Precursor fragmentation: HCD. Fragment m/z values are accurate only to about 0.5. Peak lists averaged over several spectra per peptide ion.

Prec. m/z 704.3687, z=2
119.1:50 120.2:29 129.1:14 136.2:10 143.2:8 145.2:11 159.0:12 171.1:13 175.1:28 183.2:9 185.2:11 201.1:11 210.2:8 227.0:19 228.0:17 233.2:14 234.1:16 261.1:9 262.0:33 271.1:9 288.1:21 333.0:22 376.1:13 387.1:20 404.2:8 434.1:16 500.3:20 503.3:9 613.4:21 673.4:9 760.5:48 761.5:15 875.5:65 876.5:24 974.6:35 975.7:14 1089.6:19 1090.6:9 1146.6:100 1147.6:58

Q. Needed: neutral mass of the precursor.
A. The value is 1406.723 Da, the product of (m/z − 1.00728) and 2.

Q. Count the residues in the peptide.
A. A total of 12 residues.

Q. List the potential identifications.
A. TC[+57.0215]GDVDFLLVLR
How sure: 0.99

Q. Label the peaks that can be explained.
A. {"y1": 175.1, "a2": 234.1, "b2": 262.0, "y2-NH3": 271.1, "y2": 288.1, "y3": 387.1, "b4": 434.1, "y4": 500.3, "y5": 613.4, "y6": 760.5, "y6 isotope": 761.5, "y7": 875.5, "y7 isotope": 876.5, "y8": 974.6, "y8 isotope": 975.7, "y9": 1089.6, "y9 isotope": 1090.6, "y10": 1146.6, "y10 isotope": 1147.6}